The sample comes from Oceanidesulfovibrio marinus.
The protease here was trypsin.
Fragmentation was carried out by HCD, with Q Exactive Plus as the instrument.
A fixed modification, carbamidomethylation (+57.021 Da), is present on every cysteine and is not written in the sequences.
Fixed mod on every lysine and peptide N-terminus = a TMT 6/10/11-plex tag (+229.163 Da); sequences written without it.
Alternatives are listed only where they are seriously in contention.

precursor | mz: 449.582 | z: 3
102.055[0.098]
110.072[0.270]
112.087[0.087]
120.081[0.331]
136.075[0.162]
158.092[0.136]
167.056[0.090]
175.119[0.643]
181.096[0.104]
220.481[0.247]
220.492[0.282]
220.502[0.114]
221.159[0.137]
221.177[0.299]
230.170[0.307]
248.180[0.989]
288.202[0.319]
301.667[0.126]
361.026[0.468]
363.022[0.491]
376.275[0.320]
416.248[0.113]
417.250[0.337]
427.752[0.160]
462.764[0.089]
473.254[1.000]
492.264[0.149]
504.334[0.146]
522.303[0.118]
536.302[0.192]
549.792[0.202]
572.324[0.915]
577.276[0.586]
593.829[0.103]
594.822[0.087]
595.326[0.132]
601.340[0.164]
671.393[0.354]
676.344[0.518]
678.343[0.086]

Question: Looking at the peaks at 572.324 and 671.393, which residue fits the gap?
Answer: The two peaks differ by 99.069; this matches valine (V), residue mass 99.068.

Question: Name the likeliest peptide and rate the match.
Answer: AGDVVVCEIR
Chance of being right: 0.99
Alternative assignments: n/a

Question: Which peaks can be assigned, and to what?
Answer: 473.254 = b3; 572.324 = b4; 175.119 = y1; 577.276 = y4; 676.344 = y5; 671.393 = b5; 288.202 = y2; 230.170 = cleaved tag; 158.092 = y1-17; 102.055 = imm(E); 112.087 = imm(R-17)

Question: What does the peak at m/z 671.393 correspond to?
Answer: For m/z 671.393, the assignment is b5: the first 5 residues (AGDVV), charge 1+.

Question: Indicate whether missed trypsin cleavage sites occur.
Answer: Zero missed sites.

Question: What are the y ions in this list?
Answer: y1, y2, y4 and y5.